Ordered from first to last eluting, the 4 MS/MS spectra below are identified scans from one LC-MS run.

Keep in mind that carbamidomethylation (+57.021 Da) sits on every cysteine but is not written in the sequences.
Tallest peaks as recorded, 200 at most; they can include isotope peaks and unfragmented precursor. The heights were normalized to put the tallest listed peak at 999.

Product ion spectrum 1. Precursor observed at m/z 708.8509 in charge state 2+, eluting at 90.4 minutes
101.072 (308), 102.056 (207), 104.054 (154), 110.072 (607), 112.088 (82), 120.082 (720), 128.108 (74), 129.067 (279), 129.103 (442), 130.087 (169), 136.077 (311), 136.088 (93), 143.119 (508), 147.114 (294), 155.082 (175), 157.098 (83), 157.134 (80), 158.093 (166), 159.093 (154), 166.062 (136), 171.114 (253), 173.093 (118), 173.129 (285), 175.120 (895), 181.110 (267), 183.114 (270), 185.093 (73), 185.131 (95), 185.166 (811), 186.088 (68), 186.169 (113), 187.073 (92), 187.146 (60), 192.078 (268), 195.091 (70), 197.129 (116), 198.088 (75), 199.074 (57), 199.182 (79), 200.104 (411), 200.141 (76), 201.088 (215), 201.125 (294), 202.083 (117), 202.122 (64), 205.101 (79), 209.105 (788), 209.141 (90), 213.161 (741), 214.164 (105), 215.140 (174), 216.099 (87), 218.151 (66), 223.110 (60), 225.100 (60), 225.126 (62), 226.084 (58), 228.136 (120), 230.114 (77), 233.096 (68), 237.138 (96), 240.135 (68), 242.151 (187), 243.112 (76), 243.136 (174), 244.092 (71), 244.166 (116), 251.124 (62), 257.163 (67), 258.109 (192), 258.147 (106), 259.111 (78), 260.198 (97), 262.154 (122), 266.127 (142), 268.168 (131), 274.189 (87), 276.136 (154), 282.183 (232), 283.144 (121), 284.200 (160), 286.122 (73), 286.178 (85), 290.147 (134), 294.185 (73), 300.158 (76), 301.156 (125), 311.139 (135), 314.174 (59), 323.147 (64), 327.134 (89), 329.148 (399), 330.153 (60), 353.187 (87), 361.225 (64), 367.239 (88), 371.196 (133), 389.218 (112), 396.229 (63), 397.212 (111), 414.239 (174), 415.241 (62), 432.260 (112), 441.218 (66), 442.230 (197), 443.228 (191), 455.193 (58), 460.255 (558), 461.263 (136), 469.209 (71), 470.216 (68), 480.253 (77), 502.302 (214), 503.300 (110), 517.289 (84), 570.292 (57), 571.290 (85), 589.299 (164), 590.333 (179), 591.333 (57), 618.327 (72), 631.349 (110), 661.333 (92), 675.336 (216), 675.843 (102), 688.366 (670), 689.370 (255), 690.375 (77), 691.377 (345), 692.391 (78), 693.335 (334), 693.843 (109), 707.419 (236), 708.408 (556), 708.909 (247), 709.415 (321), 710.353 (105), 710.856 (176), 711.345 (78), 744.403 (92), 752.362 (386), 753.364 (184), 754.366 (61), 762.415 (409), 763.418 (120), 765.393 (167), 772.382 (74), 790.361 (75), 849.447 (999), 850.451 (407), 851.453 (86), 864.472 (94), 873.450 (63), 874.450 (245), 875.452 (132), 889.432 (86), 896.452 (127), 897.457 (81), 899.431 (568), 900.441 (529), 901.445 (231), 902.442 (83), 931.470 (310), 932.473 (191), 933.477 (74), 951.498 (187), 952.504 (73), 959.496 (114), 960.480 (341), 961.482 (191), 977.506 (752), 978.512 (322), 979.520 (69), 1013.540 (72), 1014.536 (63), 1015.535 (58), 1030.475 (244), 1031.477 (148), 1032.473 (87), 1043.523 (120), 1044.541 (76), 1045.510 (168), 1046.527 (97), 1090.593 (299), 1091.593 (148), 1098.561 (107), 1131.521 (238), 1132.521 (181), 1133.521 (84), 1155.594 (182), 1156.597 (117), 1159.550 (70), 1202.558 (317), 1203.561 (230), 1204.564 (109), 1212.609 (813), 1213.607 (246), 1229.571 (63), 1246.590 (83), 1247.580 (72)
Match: GLSNNGWGELVDR (99%)
Matched intensity: 15%
Protein match: Dck1p (DCK1, A0A1D8PH11)
Location: 470-482
Fragment annotation: 175.120 = y1; 290.147 = y2; 389.218 = y3; 502.302 = y4; 631.349 = y5; 688.366 = y6; 874.450 = y7; 931.470 = y8; 1045.510 = y9; 1159.550 = y10; 1246.590 = y11; 171.114 = b2; 258.147 = b3; 158.093 = y1-NH3; 1229.571 = y11-NH3; 240.135 = b3-H2O; 469.209 = b5-NH3; 143.119 = a2; 102.056 = Imm-E; 112.088 = Imm-R-NH3; 159.093 = Imm-W; 689.370 = y6 isotope; 690.375 = y6 2nd isotope; 875.452 = y7 isotope; 932.473 = y8 isotope; 933.477 = y8 2nd isotope
Likely interfering peptide: VLATMFYEPSTR (2+, m/z 707.86): 213.161 = b2; 284.200 = b3; 460.255 = y4; 589.299 = y5; 752.362 = y6; 899.431 = y7; 1030.475 = y8; 1131.521 = y9; 1202.558 = y10

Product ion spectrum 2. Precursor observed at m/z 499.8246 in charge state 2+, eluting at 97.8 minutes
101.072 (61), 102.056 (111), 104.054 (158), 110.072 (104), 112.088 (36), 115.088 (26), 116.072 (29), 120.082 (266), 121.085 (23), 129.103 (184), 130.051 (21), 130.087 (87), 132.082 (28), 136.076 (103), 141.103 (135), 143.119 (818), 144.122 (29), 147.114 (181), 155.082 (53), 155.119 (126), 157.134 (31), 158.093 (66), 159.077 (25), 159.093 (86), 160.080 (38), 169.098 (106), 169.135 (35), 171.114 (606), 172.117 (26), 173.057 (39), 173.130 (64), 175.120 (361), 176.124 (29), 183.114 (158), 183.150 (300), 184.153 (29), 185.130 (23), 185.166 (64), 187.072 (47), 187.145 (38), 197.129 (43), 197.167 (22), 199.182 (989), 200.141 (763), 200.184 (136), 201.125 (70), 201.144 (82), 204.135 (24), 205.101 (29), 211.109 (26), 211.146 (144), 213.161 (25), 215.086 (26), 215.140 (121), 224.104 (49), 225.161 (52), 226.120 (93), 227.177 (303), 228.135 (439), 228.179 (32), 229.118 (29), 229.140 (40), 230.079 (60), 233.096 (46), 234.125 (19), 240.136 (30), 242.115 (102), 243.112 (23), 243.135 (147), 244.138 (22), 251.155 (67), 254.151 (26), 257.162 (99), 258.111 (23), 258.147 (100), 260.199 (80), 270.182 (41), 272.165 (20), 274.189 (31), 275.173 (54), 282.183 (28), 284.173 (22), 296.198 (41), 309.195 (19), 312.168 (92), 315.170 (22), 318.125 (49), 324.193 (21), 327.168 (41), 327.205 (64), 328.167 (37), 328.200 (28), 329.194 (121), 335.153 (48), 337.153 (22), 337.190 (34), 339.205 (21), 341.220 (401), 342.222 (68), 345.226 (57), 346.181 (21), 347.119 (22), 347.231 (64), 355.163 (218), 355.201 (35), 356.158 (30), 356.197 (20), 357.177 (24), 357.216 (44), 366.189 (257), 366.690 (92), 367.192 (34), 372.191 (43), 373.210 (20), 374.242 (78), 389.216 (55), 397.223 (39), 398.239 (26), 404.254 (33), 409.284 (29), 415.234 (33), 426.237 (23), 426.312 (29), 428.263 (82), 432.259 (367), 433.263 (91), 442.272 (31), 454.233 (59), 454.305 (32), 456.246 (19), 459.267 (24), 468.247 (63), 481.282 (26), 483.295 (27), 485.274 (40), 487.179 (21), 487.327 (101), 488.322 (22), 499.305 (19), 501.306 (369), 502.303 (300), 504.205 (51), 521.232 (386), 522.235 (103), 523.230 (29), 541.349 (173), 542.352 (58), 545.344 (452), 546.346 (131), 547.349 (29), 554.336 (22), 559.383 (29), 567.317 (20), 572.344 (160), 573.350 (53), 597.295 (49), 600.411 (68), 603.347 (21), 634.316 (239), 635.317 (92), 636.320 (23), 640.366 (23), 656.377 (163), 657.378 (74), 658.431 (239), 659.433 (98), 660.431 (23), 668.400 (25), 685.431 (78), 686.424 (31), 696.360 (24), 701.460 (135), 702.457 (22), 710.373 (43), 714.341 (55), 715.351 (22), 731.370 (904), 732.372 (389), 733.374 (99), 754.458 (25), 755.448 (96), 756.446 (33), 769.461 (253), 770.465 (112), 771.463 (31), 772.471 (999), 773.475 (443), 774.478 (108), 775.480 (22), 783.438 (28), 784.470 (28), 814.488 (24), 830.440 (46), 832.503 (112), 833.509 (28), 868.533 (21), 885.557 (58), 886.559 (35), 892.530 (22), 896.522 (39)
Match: LINLISAVR (99%)
Matched intensity: 30%
Protein match: Protein transport protein YOS1 (CAALFM_C202800WA, A0A1D8PGP8)
Location: 66-74
Fragment annotation: 175.120 = y1; 274.189 = y2; 345.226 = y3; 432.259 = y4; 545.344 = y5; 658.431 = y6; 772.471 = y7; 885.557 = y8; 227.177 = b2; 341.220 = b3; 454.305 = b4; 158.093 = y1-NH3; 257.162 = y2-NH3; 328.200 = y3-NH3; 415.234 = y4-NH3; 754.458 = y7-H2O; 755.448 = y7-NH3; 868.533 = y8-NH3; 324.193 = b3-NH3; 199.182 = a2; 426.312 = a4; 240.136 = internal SAV-H2O; 254.151 = internal ISA-H2O; 258.147 = internal SAV; 272.165 = internal ISA; 112.088 = Imm-R-NH3; 176.124 = y1 isotope; 200.184 = a2 isotope; 228.179 = b2 isotope; 342.222 = b3 isotope; 433.263 = y4 isotope; 546.346 = y5 isotope; 547.349 = y5 2nd isotope; 659.433 = y6 isotope; 660.431 = y6 2nd isotope; 756.446 = y7-NH3 isotope; 773.475 = y7 isotope; 774.478 = y7 2nd isotope; 775.480 = y7 3rd isotope; 886.559 = y8 isotope
Likely interfering peptide: GLVPLWCR (2+, m/z 500.78): 171.114 = b2; 270.182 = b3; 335.153 = y2; 521.232 = y3; 634.316 = y4; 731.370 = y5; 830.440 = y6

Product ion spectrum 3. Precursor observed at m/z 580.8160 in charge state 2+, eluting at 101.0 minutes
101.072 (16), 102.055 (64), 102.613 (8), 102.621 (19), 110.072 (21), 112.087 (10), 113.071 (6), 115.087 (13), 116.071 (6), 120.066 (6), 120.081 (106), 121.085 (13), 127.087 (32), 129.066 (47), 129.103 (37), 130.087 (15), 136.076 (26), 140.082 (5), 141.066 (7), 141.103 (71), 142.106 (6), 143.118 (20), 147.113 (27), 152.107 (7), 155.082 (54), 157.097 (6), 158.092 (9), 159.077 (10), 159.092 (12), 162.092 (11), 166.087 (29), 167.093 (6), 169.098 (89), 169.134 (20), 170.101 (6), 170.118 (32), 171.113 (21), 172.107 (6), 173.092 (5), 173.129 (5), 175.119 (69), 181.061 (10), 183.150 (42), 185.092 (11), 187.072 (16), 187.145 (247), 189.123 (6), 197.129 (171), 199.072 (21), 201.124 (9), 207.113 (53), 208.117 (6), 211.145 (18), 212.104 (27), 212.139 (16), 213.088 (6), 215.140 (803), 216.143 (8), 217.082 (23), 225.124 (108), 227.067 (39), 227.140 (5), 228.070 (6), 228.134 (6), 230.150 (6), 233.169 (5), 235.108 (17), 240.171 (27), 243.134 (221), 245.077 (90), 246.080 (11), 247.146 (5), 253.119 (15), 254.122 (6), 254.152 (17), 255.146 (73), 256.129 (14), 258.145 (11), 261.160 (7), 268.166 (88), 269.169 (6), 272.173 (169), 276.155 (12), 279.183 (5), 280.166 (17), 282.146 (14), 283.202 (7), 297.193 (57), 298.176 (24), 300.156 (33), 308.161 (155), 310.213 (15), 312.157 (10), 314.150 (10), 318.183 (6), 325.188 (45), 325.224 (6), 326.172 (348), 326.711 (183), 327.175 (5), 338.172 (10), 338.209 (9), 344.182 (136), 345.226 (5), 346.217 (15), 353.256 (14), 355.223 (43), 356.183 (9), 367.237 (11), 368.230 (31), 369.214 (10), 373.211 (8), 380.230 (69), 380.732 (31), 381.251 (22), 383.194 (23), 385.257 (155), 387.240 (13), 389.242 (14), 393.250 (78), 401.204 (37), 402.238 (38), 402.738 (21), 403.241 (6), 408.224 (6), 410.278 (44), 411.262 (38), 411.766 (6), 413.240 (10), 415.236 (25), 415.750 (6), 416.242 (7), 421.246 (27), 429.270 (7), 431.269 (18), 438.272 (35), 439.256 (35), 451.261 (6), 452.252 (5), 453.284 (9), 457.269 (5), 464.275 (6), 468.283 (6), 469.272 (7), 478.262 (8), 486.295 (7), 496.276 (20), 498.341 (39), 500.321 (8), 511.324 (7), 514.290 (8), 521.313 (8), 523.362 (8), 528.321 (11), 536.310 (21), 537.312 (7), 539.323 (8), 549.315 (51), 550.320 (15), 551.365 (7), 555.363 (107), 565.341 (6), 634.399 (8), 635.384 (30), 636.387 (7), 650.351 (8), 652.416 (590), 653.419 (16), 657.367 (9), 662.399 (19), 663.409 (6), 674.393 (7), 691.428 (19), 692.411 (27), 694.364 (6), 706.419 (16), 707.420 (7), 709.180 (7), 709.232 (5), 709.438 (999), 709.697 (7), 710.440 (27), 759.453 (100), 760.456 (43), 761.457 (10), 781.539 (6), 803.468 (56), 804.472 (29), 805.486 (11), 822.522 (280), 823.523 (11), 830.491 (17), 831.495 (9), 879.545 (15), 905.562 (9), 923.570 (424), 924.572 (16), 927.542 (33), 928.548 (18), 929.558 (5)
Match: EDIPAVFLEK (90%)
Matched intensity: 8%
Protein match: Acyl-CoA dehydrogenase (CAALFM_CR08920WA, A0A1D8PTU4)
Location: 5-14
Fragment annotation: 147.113 = y1; 276.155 = y2; 389.242 = y3; 536.310 = y4; 635.384 = y5; 706.419 = y6; 803.468 = y7; 402.238 = y7²⁺; 245.077 = b2; 129.103 = y1-H2O; 130.087 = y1-NH3; 258.145 = y2-H2O; 227.067 = b2-H2O; 102.055 = a1; 217.082 = a2; 120.081 = Imm-F; 121.085 = Imm-F isotope; 228.070 = b2-H2O isotope; 246.080 = b2 isotope; 402.738 = y7²⁺ isotope; 403.241 = y7²⁺ 2nd isotope; 537.312 = y4 isotope; 636.387 = y5 isotope; 707.420 = y6 isotope; 804.472 = y7 isotope

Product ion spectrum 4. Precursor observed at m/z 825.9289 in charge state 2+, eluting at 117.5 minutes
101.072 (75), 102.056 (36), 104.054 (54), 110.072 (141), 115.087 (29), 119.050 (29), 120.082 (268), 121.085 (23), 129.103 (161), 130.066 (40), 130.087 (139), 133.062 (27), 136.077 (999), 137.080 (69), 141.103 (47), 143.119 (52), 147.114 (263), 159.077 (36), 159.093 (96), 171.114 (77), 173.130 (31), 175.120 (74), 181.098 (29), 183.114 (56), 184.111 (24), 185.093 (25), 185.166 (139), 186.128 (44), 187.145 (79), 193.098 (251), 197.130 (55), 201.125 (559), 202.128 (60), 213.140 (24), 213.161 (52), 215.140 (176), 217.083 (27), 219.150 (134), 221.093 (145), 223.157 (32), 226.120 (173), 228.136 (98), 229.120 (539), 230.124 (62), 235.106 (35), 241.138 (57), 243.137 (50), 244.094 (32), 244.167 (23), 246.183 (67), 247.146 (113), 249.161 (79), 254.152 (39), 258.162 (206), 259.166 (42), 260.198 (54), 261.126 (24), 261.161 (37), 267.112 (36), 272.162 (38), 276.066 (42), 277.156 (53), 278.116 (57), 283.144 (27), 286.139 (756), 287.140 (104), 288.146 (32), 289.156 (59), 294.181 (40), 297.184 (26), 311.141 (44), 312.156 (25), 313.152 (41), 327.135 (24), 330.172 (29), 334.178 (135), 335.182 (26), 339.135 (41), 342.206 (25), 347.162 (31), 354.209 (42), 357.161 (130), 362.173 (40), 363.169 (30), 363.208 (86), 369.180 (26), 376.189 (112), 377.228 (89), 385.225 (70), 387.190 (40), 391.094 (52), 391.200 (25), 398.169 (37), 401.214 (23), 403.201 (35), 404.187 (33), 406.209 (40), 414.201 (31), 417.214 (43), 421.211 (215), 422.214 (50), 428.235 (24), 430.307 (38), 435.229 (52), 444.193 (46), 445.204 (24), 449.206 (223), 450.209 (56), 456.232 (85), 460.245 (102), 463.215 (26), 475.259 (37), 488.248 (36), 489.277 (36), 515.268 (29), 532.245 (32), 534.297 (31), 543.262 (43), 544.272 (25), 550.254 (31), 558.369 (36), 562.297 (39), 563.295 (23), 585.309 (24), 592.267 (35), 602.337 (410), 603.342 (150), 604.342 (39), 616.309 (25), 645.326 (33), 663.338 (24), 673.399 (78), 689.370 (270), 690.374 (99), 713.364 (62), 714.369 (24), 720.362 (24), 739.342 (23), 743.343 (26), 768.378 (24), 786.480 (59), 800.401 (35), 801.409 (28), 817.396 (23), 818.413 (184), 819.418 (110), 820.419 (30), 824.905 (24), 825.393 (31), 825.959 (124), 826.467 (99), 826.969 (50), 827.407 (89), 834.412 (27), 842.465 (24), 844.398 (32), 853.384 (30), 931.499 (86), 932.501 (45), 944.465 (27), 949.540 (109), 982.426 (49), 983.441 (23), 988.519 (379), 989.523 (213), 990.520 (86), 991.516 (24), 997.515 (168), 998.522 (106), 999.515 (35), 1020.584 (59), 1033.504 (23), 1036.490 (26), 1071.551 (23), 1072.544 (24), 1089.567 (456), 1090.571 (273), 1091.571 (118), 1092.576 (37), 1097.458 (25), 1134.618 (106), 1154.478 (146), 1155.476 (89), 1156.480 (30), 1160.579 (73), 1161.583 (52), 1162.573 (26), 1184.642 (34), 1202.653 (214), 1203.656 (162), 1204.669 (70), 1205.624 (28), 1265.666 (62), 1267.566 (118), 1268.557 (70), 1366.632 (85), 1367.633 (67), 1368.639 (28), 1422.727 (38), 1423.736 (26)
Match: DLGYLTGLESPQMVK (99%)
Matched intensity: 62%
Protein match: Protein kinase (ABC1, A0A1D8PCI9)
Location: 464-478
Fragment annotation: 147.114 = y1; 246.183 = y2; 377.228 = y3; 602.337 = y5; 689.370 = y6; 818.413 = y7; 931.499 = y8; 988.519 = y9; 1089.567 = y10; 1202.653 = y11; 1422.727 = y13; 229.120 = b2; 286.139 = b3; 449.206 = b4; 562.297 = b5; 663.338 = b6; 720.362 = b7; 129.103 = y1-H2O; 130.087 = y1-NH3; 585.309 = y5-NH3; 800.401 = y7-H2O; 1071.551 = y10-H2O; 1072.544 = y10-NH3; 1184.642 = y11-H2O; 645.326 = b6-H2O; 201.125 = a2; 421.211 = a4; 534.297 = a5; 143.119 = internal LG-CO; 159.077 = internal TG; 171.114 = internal LG; 185.093 = internal SP; 187.145 = internal LT-CO; 193.098 = internal GY-CO; 197.130 = internal LT-H2O; 215.140 = internal LT; 217.083 = internal ES; 221.093 = internal GY; 226.120 = internal PQ; 243.137 = internal LE; 249.161 = internal YL-CO; 254.152 = internal LTG-H2O; 272.162 = internal LTG; 277.156 = internal YL; 313.152 = internal SPQ; 334.178 = internal LGY; 357.161 = internal PQM; 387.190 = internal GLES; 435.229 = internal GYLT; 444.193 = internal SPQM; 456.232 = internal PQMV; 101.072 = Imm-Q; 102.056 = Imm-E; 104.054 = Imm-M; 136.077 = Imm-Y; 137.080 = Imm-Y isotope; 202.128 = a2 isotope; 230.124 = b2 isotope; 287.140 = b3 isotope; 288.146 = b3 2nd isotope; 335.182 = internal LGY isotope; 422.214 = a4 isotope; 450.209 = b4 isotope; 563.295 = b5 isotope; 603.342 = y5 isotope; 604.342 = y5 2nd isotope; 690.374 = y6 isotope; 801.409 = y7-H2O isotope; 819.418 = y7 isotope; 820.419 = y7 2nd isotope; 932.501 = y8 isotope; 989.523 = y9 isotope; 990.520 = y9 2nd isotope; 991.516 = y9 3rd isotope; 1090.571 = y10 isotope; 1091.571 = y10 2nd isotope; 1092.576 = y10 3rd isotope; 1203.656 = y11 isotope; 1204.669 = y11 2nd isotope; 1423.736 = y13 isotope

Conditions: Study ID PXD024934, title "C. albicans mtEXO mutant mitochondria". Organism of origin: Candida albicans. Sample details: material: isolated mitochondria; extract: FASP trypsin digest. Digest: trypsin. Fragment spectra were generated by HCD and measured on LTQ Orbitrap Elite.